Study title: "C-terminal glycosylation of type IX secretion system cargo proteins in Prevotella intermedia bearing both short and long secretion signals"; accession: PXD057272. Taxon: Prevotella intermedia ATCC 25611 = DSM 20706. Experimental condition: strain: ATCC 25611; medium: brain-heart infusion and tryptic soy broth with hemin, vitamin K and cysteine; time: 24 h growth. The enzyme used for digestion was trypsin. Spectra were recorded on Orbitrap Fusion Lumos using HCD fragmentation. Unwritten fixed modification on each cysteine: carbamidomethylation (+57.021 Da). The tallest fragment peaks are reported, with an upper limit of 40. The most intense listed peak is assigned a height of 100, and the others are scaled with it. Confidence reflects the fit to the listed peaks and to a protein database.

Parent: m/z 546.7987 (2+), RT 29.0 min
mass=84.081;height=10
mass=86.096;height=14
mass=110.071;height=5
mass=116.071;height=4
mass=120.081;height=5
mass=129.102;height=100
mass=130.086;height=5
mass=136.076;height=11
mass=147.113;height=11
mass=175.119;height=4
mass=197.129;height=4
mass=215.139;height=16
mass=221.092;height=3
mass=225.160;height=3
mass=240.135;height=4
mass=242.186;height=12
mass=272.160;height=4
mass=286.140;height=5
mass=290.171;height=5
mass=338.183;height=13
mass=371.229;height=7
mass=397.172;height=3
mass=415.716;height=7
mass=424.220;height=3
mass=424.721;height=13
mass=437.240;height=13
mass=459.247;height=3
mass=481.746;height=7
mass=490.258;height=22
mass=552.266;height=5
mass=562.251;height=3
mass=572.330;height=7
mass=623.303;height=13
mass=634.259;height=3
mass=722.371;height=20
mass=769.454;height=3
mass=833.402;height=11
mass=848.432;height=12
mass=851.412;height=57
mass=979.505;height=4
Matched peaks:
147.113 y1
290.171 y2
437.240 y3
552.266 y4
623.303 y5
722.371 y6
851.412 y7
979.505 y8
490.258 y8²⁺
242.186 b2
371.229 b3
129.102 y1-H2O
130.086 y1-NH3
272.160 y2-H2O
833.402 y7-H2O
481.746 y8-NH3²⁺
225.160 b2-NH3
286.140 internal-VAD
84.081 immonium K-NH3
86.096 immonium L/I
120.081 immonium F
Peptide matches:
  LKEVADFE(me)K, probability 90%
PTMs: methylation on E8
Formula: C50H81N11O16
Theoretical neutral mass: 1091.5863 Da
Error: -3.1 ppm
Matched intensity: 74%
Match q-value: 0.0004
Order not fixed by the main ion series: none